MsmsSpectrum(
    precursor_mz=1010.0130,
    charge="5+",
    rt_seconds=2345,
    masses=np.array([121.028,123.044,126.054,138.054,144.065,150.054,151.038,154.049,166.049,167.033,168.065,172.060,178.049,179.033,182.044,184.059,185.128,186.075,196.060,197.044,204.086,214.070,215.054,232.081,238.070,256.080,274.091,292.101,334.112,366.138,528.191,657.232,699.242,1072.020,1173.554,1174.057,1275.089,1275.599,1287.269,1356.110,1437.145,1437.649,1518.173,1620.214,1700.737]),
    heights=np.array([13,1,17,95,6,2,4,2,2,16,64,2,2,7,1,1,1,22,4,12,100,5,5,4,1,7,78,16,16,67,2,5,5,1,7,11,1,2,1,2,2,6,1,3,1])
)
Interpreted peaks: -
Sequences that fit: unassigned

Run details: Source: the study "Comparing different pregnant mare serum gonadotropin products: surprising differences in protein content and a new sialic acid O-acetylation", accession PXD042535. The analysed material came from Equus caballus. Experimental condition: material: pregnant mare serum gonadotropin product; product: company A. Protease for the digest: trypsin. Acquisition was done on Q Exactive.